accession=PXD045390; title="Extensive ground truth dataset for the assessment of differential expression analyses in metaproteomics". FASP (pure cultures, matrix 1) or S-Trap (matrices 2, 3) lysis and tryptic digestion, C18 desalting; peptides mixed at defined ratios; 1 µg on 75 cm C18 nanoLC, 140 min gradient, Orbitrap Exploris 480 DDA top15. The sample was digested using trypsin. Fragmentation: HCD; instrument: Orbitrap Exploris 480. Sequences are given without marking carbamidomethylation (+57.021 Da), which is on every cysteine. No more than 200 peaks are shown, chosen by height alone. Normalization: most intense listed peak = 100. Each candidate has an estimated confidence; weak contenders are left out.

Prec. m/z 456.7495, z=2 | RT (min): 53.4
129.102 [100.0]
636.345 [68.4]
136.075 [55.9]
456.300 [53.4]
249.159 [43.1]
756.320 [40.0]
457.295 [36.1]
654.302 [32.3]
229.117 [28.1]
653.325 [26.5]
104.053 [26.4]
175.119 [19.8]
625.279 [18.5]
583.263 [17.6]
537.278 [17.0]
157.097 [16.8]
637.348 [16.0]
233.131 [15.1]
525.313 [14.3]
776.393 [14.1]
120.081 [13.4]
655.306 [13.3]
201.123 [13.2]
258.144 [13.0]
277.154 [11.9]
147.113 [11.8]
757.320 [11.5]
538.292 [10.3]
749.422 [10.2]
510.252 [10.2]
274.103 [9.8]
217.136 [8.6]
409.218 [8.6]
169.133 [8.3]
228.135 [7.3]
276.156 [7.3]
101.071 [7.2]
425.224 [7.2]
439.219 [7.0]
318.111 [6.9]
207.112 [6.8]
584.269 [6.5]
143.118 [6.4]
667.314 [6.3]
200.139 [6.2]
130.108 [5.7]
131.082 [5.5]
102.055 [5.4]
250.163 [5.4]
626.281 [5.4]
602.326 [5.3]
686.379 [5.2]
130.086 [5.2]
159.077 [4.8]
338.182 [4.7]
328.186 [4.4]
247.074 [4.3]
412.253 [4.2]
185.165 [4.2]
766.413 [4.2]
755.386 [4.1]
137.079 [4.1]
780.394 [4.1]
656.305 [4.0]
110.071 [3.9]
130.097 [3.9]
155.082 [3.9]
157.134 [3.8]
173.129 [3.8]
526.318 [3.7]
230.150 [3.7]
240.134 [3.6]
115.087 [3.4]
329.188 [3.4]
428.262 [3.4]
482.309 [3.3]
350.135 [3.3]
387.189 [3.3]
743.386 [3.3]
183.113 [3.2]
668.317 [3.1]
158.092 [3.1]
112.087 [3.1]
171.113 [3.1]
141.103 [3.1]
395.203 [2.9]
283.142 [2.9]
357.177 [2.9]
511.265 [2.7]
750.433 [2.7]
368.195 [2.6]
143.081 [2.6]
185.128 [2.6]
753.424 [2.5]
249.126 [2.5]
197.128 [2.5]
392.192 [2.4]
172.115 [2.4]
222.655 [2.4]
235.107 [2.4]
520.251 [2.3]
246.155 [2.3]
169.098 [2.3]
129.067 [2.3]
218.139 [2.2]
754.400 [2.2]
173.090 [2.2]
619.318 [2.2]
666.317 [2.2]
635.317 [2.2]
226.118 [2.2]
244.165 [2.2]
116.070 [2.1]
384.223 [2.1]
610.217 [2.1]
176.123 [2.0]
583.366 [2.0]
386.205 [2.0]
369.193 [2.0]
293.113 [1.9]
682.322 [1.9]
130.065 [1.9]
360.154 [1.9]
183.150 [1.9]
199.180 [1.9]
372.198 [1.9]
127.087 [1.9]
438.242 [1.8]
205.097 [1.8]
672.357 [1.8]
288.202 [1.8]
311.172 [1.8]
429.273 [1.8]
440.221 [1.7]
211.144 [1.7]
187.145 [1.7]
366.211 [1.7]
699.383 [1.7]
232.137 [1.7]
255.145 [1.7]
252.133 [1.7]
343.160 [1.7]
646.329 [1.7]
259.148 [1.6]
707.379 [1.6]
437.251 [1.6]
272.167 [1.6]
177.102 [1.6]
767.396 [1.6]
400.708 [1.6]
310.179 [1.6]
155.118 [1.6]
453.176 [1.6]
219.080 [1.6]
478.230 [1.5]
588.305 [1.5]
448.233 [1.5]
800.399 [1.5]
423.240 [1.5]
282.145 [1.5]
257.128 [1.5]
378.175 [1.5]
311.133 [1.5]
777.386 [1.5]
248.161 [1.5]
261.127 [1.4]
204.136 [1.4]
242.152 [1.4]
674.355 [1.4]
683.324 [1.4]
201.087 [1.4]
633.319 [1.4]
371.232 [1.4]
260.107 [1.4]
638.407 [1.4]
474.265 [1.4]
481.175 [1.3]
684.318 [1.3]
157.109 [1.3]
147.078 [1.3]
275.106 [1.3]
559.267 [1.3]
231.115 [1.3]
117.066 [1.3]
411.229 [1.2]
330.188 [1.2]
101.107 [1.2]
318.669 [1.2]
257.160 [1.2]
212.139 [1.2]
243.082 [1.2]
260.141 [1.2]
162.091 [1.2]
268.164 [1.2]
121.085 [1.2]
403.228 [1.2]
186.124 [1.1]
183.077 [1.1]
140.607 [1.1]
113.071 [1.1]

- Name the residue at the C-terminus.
  Arginine, R.

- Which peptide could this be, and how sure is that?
  YIVQYAR (confidence 99%)

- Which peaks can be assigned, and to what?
  y1 175.119, y2 246.155, y3 409.218, y4 537.278, y5 636.345, y6 749.422, b2 277.154, y1-H2O 157.109, y1-NH3 158.092, y3-NH3 392.192, y4-NH3 520.251, y5-NH3 619.318, a2 249.159, p-NH3^2 448.233, Q immonium 101.071, R-NH3 immonium 112.087, Y immonium 136.075, Y immonium 13C 137.079, y1 13C 176.123, a2 13C 250.163, y5 13C 637.348
Probable second peptide in the scan: GVMDAYEK [z=2] - y1 147.113, b2 157.097, y2 276.156, y3 439.219, y4 510.252, y5 625.279, y6 756.320